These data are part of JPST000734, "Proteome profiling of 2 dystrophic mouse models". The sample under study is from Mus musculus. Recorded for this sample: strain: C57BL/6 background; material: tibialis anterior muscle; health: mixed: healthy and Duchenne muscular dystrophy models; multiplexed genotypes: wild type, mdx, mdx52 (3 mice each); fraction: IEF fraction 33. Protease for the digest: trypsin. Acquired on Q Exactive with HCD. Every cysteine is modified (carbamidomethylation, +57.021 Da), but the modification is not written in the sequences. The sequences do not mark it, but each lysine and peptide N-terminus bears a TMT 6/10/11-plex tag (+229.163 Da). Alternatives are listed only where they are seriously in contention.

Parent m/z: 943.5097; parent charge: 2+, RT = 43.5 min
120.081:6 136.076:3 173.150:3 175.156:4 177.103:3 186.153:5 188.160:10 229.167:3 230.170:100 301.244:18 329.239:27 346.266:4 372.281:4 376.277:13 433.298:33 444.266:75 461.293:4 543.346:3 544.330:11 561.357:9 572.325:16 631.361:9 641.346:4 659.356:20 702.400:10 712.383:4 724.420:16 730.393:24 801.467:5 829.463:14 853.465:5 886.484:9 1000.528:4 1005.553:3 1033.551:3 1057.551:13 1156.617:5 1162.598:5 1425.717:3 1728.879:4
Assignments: y1 376.277; y2 433.298; y3 561.357; y4 724.420; y5 853.465; y6 1000.528; y7 1057.551; y8 1156.617; b1 329.239; b2 444.266; b3 572.325; b4 659.356; b5 730.393; b6 829.463; b7 886.484; b8 1033.551; b9 1162.598; y3-18 543.346; y11-17 1425.717; b4-18 641.346; b5-18 712.383; a1 301.244; a3 544.330; a4 631.361; a5 702.400; a6 801.467; a8 1005.553; imm(F) 120.081; imm(Y) 136.076; whole tag 230.170
Interpretation: VDQSAVGFEYQGK - 0.99
Elemental formula: C79[13C]8H134N18[15N]2O26; Precursor error: +3.2 ppm; Explained intensity: 91%; Bonds covered: 12 of 12; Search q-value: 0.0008; Protein match: Src substrate cortactin (Cttn, Q60598); Residues: 132-144; Measured neutral mass: 1885.005 Da; Residues the ladder does not order: none